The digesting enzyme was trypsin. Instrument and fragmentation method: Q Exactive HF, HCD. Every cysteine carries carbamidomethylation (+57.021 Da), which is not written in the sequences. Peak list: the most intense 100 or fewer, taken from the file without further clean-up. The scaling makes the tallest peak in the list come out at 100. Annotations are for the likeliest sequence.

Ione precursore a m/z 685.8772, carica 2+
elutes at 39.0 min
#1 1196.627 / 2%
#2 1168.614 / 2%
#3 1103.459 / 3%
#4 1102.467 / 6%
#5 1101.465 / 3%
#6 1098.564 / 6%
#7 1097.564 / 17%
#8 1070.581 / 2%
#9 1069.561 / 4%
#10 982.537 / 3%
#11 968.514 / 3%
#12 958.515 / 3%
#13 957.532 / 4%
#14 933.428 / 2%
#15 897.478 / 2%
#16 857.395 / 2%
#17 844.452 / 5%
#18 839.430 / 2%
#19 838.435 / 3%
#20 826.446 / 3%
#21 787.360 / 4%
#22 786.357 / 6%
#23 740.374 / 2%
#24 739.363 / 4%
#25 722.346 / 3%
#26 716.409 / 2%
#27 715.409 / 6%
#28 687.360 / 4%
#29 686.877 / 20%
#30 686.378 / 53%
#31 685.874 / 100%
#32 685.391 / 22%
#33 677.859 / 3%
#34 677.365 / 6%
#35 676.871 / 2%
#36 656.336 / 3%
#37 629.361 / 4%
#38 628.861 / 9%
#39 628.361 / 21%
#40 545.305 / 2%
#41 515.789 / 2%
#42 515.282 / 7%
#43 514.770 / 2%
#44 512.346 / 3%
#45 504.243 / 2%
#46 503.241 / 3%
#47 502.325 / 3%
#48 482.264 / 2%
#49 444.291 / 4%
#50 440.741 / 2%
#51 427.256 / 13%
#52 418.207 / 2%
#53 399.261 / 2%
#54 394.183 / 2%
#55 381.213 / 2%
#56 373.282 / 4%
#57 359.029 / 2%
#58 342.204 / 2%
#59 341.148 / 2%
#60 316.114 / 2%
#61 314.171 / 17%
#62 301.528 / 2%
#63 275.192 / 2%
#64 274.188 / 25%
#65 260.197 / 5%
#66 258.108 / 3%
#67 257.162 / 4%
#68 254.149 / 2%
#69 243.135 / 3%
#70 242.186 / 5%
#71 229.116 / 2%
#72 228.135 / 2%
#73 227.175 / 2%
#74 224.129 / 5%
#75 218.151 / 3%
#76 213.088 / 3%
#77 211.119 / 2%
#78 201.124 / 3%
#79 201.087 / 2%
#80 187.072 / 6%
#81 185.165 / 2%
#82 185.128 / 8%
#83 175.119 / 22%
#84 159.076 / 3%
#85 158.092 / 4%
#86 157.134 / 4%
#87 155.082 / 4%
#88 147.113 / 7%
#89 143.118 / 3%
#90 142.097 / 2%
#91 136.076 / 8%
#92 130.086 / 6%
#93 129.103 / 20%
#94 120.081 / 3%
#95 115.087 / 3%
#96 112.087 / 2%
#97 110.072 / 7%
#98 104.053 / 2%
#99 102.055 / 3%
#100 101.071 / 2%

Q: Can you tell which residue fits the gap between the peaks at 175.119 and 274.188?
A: The observed gap, 99.069, agrees with the residue mass of valine (V), 99.068.

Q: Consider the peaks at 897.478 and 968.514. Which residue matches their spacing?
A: Gap: 71.036 | Match: alanine (A) | Residue mass: 71.037

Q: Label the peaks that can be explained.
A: y1 +R = 175.119; y2 +V = 274.188; y5 +AAE = 545.305; y7 +AV = 715.409; y8 +E = 844.452; y9 +L = 957.532; y12++ +AAR = 628.361; b2 +DA = 187.072; b3 +A = 258.108; b6 +RLE = 656.336; b8 +AV = 826.446; b9 +A = 897.478; b10 +A = 968.514; b11 +E = 1097.564; b12 +V = 1196.627; y1-NH3 = 158.092; y2-NH3 = 257.162; a2 = 159.076; a11 = 1069.561; p-H2O++ = 676.871; p-NH3++ = 677.365; p++ = 685.874; LEA internal = 314.171; imm. E = 102.055; imm. R-NH3 = 112.087; y2 isotope = 275.192; y12++ isotope = 628.861; y12++ 2nd isotope = 629.361; p++ isotope = 686.378; p++ 2nd isotope = 686.877; y7 isotope = 716.409; b11 isotope = 1098.564

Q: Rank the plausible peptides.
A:
1. DAARLEAVAAEVR (high)
Likely interfering peptide: MTRNPADAEDLVQETYAK/3 at m/z 684.67, with y1 = 147.113; y2 = 218.151; y3 = 381.213; y4 = 482.264; b4 = 503.241; y6 = 739.363; b7 = 786.357; y7 = 838.435; b8 = 857.395; b10 = 1101.465